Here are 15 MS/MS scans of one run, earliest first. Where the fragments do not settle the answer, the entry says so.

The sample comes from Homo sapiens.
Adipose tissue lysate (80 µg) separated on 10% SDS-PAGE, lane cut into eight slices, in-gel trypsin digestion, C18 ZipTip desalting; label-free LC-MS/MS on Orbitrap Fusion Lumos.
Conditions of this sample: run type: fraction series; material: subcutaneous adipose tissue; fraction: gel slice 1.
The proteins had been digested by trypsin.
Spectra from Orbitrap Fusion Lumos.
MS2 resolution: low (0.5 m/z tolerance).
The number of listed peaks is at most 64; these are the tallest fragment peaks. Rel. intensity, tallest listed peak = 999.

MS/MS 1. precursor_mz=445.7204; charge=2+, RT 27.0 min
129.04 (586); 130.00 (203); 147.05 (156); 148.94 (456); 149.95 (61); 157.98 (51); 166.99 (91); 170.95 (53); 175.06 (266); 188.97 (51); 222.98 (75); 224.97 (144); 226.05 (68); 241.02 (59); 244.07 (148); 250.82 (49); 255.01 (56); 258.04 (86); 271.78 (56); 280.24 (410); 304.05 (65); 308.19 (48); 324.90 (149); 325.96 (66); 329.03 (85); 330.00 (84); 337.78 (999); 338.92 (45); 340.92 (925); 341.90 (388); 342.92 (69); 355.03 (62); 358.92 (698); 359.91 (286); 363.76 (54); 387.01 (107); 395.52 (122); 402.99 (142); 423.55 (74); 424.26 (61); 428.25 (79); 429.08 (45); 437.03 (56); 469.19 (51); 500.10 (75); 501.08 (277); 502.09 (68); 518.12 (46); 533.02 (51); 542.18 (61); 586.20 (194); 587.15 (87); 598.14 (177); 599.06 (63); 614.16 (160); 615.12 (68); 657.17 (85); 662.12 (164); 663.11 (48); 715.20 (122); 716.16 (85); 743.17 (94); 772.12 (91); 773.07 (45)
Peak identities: -
Shortlist: unidentified

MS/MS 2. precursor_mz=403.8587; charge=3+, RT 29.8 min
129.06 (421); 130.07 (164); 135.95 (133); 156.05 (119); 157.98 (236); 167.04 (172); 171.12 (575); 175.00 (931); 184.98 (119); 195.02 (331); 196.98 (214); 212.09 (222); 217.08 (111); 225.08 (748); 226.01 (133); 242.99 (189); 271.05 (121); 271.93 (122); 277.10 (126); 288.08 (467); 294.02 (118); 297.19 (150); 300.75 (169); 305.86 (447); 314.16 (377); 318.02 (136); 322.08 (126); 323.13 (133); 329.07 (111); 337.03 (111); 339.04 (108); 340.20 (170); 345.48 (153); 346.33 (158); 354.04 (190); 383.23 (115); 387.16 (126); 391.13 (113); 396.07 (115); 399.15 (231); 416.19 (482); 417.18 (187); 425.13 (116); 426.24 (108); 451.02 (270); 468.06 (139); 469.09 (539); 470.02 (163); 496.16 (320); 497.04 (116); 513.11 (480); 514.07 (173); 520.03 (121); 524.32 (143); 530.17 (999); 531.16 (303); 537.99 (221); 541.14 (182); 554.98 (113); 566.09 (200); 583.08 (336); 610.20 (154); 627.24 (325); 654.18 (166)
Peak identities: y1 +R (175.00) | y2 +I (288.08) | y3 +Q (416.19) | y4 +N (530.17) | y5 +P (627.24) | y5^2 (314.16) | b2 +HS (225.08) | b3 +E (354.04) | b4 +D (469.09) | b5 +N (583.08) | y1-17 (157.98) | y2-17 (271.05) | y3-17 (399.15) | b4-18 (451.02) | a2 (196.98) | y3 iso1 (417.18) | b4 iso1 (470.02) | y4 iso1 (531.16)
Shortlist:
1. HSEDNPNQIR (0.99)
Error: +0.7 ppm
Source protein: Dystrophin (DMD, P11532)
Taxon: Homo sapiens

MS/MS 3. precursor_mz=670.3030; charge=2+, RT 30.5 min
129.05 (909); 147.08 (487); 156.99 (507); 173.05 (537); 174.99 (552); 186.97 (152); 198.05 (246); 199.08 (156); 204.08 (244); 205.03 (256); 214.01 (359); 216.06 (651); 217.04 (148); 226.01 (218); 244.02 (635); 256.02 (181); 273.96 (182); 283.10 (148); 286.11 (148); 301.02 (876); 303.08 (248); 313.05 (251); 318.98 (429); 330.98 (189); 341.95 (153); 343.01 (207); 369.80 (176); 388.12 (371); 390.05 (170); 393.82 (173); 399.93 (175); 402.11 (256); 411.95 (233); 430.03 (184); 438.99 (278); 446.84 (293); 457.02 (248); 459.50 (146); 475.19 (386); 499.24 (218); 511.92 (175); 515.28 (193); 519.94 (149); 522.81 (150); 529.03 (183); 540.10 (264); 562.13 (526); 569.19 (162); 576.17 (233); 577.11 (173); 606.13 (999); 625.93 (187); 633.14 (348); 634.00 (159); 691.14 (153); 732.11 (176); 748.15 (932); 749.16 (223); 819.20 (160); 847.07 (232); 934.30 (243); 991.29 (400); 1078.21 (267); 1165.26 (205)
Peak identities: -
Shortlist: unidentified

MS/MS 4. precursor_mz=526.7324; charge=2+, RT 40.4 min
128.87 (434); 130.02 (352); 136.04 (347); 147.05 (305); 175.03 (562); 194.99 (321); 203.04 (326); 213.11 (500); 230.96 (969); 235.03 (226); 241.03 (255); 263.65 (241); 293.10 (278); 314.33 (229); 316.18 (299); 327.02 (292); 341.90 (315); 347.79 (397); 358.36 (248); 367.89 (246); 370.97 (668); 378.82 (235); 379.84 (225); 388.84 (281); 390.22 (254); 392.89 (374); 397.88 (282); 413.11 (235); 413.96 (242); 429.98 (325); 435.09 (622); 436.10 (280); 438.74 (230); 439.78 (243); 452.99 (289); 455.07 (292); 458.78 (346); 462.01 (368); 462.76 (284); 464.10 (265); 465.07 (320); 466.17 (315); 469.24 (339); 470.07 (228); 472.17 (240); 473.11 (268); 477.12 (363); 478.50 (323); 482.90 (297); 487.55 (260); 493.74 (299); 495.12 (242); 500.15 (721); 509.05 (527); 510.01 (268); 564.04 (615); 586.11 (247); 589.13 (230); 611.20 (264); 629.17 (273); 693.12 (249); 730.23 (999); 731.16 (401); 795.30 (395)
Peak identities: y1 +R (175.03) | y3 +LM[Oxidation] (435.09) | y4 +E (564.04) | y5 +E (693.12) | y7^2 +ET (462.01) | b2-18 (241.03) | a2 (230.96)
Shortlist:
1. EETEELM[Oxidation]R (0.99)
Error: +1.0 ppm
Source protein: Utrophin (UTRN, P46939)
Taxon: Homo sapiens

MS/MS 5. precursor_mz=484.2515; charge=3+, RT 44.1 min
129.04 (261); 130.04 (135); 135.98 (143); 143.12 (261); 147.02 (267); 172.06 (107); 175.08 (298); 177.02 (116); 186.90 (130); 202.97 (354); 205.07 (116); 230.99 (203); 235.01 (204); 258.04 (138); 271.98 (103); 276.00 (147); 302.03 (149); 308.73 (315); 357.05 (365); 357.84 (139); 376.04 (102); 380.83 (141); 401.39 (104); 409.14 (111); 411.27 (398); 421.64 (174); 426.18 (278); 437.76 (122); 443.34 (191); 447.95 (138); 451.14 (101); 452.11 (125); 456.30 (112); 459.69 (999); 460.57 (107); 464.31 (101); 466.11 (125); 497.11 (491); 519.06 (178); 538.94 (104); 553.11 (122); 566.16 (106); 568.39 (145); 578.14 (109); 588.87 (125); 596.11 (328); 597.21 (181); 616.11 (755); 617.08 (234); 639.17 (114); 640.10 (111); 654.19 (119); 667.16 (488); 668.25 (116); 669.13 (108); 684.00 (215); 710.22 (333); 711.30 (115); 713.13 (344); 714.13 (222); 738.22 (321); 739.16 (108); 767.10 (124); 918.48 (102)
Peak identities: y1 +R (175.08) | y3^2 +TE (202.97) | y5 +GG (519.06) | y6 +P (616.11) | y6^2 (308.73) | y7 +P (713.13) | y7^2 (357.05) | b5 (497.11) | b6 +V (596.11) | b7 +A (667.16) | b8 +A (738.22) | b6-18 (578.14) | a1 (129.04) | y6 iso1 (617.08) | b7 iso1 (668.25) | b8 iso1 (739.16)
Shortlist:
1. RGPDAVAAPPGGTER (0.99)
Error: +0.2 ppm
Source protein: Alpha-2A adrenergic receptor (ADRA2A, P08913)
Taxon: Homo sapiens

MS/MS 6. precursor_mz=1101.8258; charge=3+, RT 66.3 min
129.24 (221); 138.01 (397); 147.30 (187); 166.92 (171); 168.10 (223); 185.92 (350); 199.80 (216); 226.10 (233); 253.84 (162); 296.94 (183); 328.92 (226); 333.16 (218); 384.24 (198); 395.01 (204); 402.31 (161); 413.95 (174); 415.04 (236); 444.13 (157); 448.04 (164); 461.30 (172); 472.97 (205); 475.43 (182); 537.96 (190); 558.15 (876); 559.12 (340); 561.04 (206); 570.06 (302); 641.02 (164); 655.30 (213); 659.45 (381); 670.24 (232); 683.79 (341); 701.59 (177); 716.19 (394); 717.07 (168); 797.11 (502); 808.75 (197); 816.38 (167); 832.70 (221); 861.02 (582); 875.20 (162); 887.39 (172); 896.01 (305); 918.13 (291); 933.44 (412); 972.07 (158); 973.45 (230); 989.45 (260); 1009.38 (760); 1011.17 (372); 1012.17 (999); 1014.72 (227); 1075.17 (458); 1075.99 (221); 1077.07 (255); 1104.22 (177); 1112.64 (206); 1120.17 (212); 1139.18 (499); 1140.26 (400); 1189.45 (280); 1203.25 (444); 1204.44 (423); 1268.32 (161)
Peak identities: y3 +GEK (333.16) | y3^2 (166.92) | y4 +Q (461.30) | y5 +P (558.15) | y7 +GT (716.19) | y9 +SD (918.13) | y10 +A (989.45) | y12 +SI (1189.45) | b3 +REE (415.04) | b7 (861.02) | b9 +VD (1075.17) | b10 +Q (1203.25) | y4-17 (444.13) | y13^2 or y6 (659.45) | y5 iso1 (559.12) | y7 iso1 (717.07) | b9 iso1 (1075.99) | b10 iso1 (1204.44)
Shortlist:
1. REESPM[Oxidation]DVDQPSPSAQDTQSIASDGTPQGEK (0.90)
Error: +2.3 ppm
Source protein: E3 ubiquitin-protein ligase HUWE1 (HUWE1, Q7Z6Z7)
Taxon: Homo sapiens

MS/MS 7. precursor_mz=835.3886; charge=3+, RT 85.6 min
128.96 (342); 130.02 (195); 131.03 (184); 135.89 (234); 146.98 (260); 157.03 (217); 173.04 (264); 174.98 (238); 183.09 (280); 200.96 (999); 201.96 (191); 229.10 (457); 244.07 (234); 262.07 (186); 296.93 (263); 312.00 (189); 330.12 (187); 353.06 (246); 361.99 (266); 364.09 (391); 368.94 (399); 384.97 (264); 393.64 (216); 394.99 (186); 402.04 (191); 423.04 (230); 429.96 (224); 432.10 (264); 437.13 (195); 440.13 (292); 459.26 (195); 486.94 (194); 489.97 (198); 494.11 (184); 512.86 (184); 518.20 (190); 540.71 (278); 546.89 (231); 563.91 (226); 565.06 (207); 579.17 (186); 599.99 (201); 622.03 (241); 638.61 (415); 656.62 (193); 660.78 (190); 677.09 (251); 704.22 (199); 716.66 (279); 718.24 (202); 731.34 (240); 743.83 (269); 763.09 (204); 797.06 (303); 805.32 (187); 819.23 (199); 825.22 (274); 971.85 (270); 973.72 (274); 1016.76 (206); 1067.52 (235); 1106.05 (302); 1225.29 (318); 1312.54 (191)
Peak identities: y1 +K (146.98) | y2 +D (262.07) | y6 (704.22) | y7 +T (805.32) | y9 +FD (1067.52) | y11 +SA (1225.29) | y12 +S (1312.54) | y12^2 (656.62) | y18^2 (973.72) | y22^3 (797.06) | b2 +DL (229.10) | b4 +NS (429.96) | y1-18 (128.96) | a2 (200.96) | a4 (402.04)
Shortlist:
1. DLNSQADSLM[Oxidation]TSSAFDTSQVKDK (0.99)
Error: +2.2 ppm
Source protein: Spectrin alpha chain, non-erythrocytic 1 (SPTAN1, Q13813)
Taxon: Homo sapiens

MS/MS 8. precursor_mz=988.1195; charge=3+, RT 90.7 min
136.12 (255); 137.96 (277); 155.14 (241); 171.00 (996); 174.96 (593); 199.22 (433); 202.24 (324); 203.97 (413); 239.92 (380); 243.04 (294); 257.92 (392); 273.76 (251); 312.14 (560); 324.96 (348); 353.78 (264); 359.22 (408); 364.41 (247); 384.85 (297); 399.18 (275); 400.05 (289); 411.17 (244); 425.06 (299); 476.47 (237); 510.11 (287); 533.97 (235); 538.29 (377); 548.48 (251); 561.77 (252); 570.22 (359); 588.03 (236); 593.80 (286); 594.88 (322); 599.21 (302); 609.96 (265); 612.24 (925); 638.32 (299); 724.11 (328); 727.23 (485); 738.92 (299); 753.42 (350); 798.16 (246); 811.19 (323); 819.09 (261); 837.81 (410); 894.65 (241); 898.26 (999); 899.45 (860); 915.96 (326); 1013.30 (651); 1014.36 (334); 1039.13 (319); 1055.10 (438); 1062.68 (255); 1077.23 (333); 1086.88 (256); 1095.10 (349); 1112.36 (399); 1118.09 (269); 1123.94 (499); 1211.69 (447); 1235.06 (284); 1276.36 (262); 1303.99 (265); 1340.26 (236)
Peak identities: y1 +R (174.96) | y2 +H (312.14) | y4 +II (538.29) | y6 +GE (724.11) | y7 +S (811.19) | y8 +S (898.26) | y9 +D (1013.30) | y10 +V (1112.36) | y11 +V (1211.69) | b2 +VV (199.22) | a2 (171.00) | y3 or b4-18 (425.06) | y9 iso1 (1014.36)
Shortlist:
1. VVEDDSSENSSESGSLEVVDSSGEIIHR (0.99)
Error: +1.5 ppm
Source protein: Kinesin-like protein KIF13A (KIF13A, Q9H1H9)
Taxon: Homo sapiens

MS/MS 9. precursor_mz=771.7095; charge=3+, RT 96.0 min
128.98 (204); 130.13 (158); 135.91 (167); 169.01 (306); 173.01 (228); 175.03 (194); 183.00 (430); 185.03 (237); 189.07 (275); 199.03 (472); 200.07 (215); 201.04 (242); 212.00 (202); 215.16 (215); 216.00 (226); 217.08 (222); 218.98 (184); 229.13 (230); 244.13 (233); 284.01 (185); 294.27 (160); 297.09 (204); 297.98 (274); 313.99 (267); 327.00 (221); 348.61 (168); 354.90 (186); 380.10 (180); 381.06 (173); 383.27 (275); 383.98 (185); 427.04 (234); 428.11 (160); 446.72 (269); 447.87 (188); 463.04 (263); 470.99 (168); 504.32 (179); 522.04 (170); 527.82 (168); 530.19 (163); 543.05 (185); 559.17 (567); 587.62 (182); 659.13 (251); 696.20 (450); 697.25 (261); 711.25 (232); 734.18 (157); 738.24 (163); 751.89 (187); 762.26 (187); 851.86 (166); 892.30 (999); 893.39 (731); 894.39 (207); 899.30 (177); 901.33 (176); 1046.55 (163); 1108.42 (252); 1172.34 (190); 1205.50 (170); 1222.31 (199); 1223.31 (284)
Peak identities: y1 +R (175.03) | y5 (559.17) | y6 +H (696.20) | y6^2 (348.61) | y8^2 +PV (446.72) | y9^2 +D (504.32) | y10 +T (1108.42) | y11 +N (1222.31) | b5 (530.19) | b13^2 (711.25) | b2-18 (199.03) | b3-18 (327.00) | b4-18 (383.98) | y8 or y16^2 (892.30) | b11 or y11-17 (1205.50) | y6 iso1 (697.25)
Shortlist:
1. DTQGQTDVM[Oxidation]VNTDPVHGLLTR (0.90)
Error: -0.0 ppm
Source protein: KN motif and ankyrin repeat domain-containing protein 4 (KANK4, Q5T7N3)
Taxon: Homo sapiens

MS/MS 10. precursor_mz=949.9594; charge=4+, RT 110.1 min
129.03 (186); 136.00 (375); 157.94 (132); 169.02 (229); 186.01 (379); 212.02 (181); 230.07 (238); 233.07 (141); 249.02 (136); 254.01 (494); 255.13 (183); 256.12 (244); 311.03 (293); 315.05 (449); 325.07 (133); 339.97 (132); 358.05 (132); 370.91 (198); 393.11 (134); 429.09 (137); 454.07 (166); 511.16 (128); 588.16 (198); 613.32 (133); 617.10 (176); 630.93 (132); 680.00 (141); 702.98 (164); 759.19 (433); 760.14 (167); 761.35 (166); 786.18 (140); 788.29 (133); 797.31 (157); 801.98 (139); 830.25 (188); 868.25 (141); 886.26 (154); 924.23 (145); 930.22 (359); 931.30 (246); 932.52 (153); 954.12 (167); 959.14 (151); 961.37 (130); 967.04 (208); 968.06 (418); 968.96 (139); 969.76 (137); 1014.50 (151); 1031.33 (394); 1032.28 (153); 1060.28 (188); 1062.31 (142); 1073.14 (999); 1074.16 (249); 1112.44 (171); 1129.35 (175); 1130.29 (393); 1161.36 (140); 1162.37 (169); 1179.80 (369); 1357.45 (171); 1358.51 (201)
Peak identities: y7 (759.19) | y9 +GN (930.22) | y10 +T (1031.33) | y11 +V (1130.29) | y18^2 (968.06) | b6 (702.98) | b9 +FLV (1062.31) | b19^2 (1073.14) | b20^2 +L (1129.35) | b32^3 (1179.80) | y1-18 (129.03) | y11-18 (1112.44) | a2 (249.02) | imm Y (136.00) | y7 iso1 (760.14) | y9 iso1 (931.30) | y10 iso1 (1032.28)
Shortlist:
1. YLSDHSFLVSQGDREQAPNLVYM[Oxidation]VTGNPASDEIK (0.90)
Error: +0.9 ppm
Source protein: von Willebrand factor (VWF, P04275)
Taxon: Homo sapiens

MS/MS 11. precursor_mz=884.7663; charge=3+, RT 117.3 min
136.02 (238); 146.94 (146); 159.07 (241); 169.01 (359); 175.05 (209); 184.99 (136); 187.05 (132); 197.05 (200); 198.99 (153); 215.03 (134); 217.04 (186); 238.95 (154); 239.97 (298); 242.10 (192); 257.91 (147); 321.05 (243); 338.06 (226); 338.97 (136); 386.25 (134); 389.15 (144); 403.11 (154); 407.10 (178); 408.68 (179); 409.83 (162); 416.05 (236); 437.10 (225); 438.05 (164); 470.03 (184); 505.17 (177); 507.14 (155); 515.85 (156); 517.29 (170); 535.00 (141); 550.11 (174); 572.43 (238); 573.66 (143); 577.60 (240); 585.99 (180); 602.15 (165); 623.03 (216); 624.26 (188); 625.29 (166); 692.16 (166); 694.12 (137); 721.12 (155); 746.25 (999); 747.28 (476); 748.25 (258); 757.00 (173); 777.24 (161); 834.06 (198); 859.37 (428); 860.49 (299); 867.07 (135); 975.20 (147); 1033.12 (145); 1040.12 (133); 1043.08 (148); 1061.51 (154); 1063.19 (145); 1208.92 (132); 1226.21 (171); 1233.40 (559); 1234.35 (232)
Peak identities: y1 +R (175.05) | y2 +Y (338.06) | y3 +V (437.10) | y4 +I (550.11) | y6 +PV (746.25) | y7 +I (859.37) | y9 +SD (1061.51) | y11 +GD (1233.40) | b6 (505.17) | b8 +DT (721.12) | b9 +L (834.06) | y2-17 (321.05) | b7-18 (602.15) | imm Y (136.02) | y6 iso1 (747.28) | y7 iso1 (860.49) | y11 iso1 (1234.35)
Shortlist:
1. AAASM[Oxidation]GDTLSEQQLGDSDIPVIVYR (0.90)
Error: +0.8 ppm
Source protein: Arf-GAP with Rho-GAP domain, ANK repeat and PH domain-containing protein 1 (ARAP1, Q96P48)
Taxon: Homo sapiens

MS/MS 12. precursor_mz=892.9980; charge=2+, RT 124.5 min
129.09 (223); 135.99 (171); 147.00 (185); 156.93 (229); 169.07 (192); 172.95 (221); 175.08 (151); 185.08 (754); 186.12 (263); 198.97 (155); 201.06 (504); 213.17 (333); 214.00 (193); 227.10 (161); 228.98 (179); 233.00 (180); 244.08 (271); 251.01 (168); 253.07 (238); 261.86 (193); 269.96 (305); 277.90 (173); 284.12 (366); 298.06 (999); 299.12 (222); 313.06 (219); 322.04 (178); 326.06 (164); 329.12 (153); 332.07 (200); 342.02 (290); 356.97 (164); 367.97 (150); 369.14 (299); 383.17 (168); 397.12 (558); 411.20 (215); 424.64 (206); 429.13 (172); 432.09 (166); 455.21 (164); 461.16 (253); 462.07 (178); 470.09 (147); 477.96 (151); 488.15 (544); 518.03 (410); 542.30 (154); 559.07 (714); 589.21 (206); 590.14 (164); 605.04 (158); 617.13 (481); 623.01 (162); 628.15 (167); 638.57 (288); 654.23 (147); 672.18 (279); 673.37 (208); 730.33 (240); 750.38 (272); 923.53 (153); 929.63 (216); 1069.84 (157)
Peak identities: -
Shortlist: unidentified

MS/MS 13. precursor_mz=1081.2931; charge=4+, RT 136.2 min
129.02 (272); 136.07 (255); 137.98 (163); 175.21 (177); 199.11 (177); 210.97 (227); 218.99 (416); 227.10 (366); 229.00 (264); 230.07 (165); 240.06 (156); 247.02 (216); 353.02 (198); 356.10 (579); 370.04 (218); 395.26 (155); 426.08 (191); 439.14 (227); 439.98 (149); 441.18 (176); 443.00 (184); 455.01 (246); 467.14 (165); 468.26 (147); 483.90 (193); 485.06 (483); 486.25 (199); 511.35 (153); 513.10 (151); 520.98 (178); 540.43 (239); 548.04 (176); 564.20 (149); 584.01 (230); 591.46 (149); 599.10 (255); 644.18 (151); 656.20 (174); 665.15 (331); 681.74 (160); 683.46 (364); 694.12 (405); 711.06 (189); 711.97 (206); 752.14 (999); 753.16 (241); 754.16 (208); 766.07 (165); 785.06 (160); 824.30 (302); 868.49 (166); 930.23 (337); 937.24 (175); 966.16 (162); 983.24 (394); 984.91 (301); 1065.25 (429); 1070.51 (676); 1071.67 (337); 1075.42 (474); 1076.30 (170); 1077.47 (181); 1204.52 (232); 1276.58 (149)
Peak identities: y3 +EYK (439.14) | y6 +PDT (752.14) | y9 +PLL (1075.42) | y19^2 (1070.51) | b9 (983.24) | b24^2 (1276.58) | y1-18 (129.02) | b6-18 (665.15) | imm Y (136.07) | y6 iso1 (753.16) | y9 iso1 (1076.30)
Shortlist:
1. VTYM[Oxidation]TAQGDPEEEVIGTVM[Oxidation]VPGSQNNLLLKPLLPDTEYK (0.90)
Error: +1.1 ppm
Source protein: Collagen alpha-1(XIV) chain (COL14A1, Q05707)
Taxon: Homo sapiens

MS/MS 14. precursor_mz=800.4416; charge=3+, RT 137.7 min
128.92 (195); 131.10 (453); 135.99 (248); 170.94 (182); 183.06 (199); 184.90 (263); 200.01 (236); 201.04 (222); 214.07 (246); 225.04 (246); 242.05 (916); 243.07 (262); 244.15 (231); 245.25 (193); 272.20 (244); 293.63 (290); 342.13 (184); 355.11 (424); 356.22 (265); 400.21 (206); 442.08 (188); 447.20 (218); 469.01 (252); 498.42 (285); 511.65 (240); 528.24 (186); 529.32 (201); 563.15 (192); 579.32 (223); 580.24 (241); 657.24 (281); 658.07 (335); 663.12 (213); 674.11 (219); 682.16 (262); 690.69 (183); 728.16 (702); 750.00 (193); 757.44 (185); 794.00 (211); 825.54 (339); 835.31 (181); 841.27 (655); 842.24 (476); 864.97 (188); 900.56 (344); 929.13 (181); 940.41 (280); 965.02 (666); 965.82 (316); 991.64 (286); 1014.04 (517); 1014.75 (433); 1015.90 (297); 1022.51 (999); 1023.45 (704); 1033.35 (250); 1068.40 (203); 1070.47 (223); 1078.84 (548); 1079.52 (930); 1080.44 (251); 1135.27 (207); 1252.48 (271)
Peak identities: -
Shortlist: none found

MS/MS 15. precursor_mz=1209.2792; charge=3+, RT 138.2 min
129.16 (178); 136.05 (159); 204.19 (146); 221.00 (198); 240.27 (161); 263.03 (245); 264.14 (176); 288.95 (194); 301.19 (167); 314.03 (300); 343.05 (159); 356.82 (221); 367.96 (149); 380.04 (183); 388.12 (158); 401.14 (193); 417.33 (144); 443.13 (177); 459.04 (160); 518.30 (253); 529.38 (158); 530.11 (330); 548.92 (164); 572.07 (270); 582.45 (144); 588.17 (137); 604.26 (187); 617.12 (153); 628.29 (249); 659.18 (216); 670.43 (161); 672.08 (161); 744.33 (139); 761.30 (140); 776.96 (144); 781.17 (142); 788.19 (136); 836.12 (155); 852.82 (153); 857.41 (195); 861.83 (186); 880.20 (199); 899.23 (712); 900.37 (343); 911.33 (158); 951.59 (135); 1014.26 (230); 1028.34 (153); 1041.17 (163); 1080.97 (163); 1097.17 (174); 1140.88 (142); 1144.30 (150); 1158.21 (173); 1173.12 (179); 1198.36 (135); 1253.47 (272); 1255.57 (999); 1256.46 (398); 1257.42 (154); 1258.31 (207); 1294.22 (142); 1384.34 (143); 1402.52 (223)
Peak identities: -
Shortlist: no peptide assigned